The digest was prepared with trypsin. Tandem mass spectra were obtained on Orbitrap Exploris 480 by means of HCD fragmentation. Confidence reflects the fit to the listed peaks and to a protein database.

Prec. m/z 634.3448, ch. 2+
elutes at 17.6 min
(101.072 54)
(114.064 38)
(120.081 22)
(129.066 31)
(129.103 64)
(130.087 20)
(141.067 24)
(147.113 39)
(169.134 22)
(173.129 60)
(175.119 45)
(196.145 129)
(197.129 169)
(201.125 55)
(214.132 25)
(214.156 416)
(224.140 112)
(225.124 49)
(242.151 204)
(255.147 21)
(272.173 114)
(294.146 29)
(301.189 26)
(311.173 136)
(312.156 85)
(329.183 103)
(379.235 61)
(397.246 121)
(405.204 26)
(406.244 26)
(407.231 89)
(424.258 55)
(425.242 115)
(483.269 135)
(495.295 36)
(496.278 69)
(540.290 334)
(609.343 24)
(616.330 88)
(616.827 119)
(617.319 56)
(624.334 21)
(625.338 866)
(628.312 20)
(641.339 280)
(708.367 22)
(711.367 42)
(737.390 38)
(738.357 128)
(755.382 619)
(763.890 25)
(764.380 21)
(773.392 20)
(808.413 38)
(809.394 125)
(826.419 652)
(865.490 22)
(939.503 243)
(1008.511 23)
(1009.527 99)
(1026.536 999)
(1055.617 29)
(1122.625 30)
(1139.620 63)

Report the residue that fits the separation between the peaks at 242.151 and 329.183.
The interval measures 87.032 and matches serine (S), residue mass 87.032.

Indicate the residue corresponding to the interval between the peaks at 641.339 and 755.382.
A residue mass of 114.043, that of asparagine (N), matches the observed gap of 114.043.

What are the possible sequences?
QLSLANTGPNPR (confidence 0.99)

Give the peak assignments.
101.072 (a1), 173.129 (LS-28 internal), 175.119 (y1), 201.125 (LS internal), 214.156 (a2), 224.140 (b2-18), 225.124 (b2-17), 242.151 (b2), 255.147 (y2-17), 272.173 (y2), 301.189 (a3), 311.173 (b3-18), 312.156 (b3-17), 329.183 (b3), 405.204 (y8-17^2), 424.258 (b4-18), 425.242 (b4-17), 483.269 (y4), 495.295 (b5-18), 496.278 (b5-17), 540.290 (y5), 609.343 (b6-18), 625.338 (prec-18^2), 641.339 (y6), 711.367 (b7-17), 738.357 (y7-17), 755.382 (y7), 808.413 (y8-18), 809.394 (y8-17), 826.419 (y8), 939.503 (y9), 1026.536 (y10), 1139.620 (y11)